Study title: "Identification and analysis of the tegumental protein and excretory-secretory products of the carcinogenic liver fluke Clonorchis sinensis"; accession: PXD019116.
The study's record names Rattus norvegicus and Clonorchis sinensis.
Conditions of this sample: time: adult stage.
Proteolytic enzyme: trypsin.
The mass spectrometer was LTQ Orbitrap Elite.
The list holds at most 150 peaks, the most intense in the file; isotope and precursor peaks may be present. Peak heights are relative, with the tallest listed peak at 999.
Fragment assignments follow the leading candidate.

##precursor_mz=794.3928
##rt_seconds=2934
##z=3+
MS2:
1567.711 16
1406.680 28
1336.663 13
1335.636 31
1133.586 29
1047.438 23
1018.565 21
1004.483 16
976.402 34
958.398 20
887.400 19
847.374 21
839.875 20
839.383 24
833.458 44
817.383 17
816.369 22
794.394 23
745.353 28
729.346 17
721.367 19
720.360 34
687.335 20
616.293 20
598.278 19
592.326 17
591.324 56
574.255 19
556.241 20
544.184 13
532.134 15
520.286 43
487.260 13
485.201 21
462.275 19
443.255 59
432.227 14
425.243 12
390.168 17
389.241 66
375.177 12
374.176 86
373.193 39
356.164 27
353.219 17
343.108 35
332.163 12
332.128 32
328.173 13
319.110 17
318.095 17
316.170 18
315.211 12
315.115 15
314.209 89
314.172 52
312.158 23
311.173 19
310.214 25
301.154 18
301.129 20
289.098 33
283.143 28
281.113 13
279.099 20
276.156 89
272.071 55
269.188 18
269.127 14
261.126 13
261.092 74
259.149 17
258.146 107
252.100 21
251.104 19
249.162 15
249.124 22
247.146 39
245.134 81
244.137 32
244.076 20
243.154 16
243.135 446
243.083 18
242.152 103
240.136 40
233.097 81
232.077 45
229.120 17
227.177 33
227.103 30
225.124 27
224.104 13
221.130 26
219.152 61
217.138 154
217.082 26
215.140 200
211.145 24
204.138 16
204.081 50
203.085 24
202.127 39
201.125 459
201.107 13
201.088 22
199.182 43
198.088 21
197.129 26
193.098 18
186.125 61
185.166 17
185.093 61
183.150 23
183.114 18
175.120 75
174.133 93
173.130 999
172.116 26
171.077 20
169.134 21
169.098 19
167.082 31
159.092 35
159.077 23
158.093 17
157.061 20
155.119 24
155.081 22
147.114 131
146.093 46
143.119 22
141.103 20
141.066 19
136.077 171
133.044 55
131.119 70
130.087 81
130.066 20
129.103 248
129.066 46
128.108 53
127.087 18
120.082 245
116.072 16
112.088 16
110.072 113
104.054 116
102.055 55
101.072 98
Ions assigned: y1 +K 147.114 | y2 +E 276.156 | y3 +L 389.241 | y4 +M 520.286 | y5 +A 591.324 | y6 +E 720.360 | y7 +L 833.458 | y9 +GK 1018.565 | y10 +D 1133.586 | y12 +SD 1335.636 | y13 +A 1406.680 | b2 +SI 201.125 | b3 +L 314.209 | b4 +E 443.255 | y1-18 129.103 | y1-17 130.087 | y2-18 258.146 | y2-17^2+ 130.066 | y11-17^2+ 616.293 | y15-17^2+ 839.383 | b2-18 183.114 | b4-18 425.243 | b16-17^2+ 887.400 | a2 173.130 | int(DGK) 301.154 | int(LEA) 314.172 | int(AML) 316.170 | int(SDD) 318.095 | int(C[Carbamidomethyl]AS) 319.110 | int(EAM) 332.128 | int(LEM-18) 356.164 | int(MLQ) 373.193 | int(LEM) 374.176 | int(ILEM) 487.260 | imm. Q 101.072 | imm. E 102.055 | imm. M 104.054 | imm. C(cam) 133.044 | a2 M+1 174.133 | b2 M+1 202.127 | y2-18 M+1 259.149 | b3 M+1 315.211 | int(LEM) M+1 375.177 | y5 M+1 592.326 | y6 M+1 721.367
Top hit: SILEMLQC[Carbamidomethyl]ASDDGKLEAMLEK
Match confidence: 0.99
Mods: carbamidomethylation on C8
Elemental formula: C99H169N25O36S3
Calculated monoisotopic mass: 2380.1324 Da
Share of listed intensity explained: 47%
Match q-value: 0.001
Source protein: Myoglobin (CLF_111409, G7YUT9)
Measured neutral mass: 2380.157 Da
Cleavage: one end was not made by the enzyme